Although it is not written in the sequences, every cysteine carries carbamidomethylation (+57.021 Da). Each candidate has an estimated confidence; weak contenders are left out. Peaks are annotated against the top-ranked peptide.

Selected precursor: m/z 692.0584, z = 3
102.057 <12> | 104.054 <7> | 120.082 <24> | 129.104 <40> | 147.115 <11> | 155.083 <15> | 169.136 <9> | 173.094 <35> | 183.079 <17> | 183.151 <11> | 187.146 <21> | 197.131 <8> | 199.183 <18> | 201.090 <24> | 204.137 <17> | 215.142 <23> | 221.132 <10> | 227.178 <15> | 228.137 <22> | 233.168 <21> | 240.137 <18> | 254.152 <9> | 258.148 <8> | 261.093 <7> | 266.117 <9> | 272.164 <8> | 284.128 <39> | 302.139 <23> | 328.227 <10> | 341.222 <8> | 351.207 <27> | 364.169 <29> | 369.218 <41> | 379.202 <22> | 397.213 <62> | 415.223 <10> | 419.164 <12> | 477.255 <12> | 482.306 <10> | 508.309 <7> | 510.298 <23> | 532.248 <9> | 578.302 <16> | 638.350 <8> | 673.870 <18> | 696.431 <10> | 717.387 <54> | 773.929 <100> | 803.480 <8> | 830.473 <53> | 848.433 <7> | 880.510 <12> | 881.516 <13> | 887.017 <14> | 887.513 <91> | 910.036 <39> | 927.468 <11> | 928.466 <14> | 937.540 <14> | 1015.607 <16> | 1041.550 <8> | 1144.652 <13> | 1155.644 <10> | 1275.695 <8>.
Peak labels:
147.115 y(1)
204.137 y(2)
364.169 y(3)
477.255 y(4)
578.302 y(5)
887.513 y(8)
1015.607 y(9)
508.309 y(9)²⁺
1144.652 y(10)
1275.695 y(11)
638.350 y(11)²⁺
673.870 y(12)²⁺
717.387 y(13)²⁺
773.929 y(14)²⁺
830.473 y(15)²⁺
887.017 y(16)²⁺
937.540 y(17)²⁺
201.090 b(2)
302.139 b(3)
415.223 b(4)
129.104 y(1)-H2O
183.079 b(2)-H2O
284.128 b(3)-H2O
397.213 b(4)-H2O
510.298 b(5)-H2O
1041.550 b(10)-H2O
102.057 a(1)
173.094 a(2)
169.136 internal PV-CO
187.146 internal TL-CO
197.131 internal PV
199.183 internal LI-CO
215.142 internal TL
227.178 internal LI
240.137 internal EK-H2O
254.152 internal LSA-H2O
258.148 internal EK
261.093 internal ME
272.164 internal LSA
328.227 internal TLI
419.164 internal SAME
104.054 immonium M
Suggested sequence: EATLILSAMEKPVLTLCGK
Estimated confidence: confident, 99%
Source protein: Transcriptional regulator CtsR (RAK27_12120, A0AAW9JRM4); Position in protein: 115-133; Species: Carnobacterium maltaromaticum; Precursor neutral mass: 2073.153 Da

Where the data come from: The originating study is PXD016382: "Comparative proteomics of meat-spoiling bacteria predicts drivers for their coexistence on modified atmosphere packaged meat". Conditions of this sample: material: bacterial cells; medium: meat simulation medium; time: exponential growth phase. Proteolysis: trypsin. The spectra come from Q Exactive HF-X, and fragmentation was by HCD.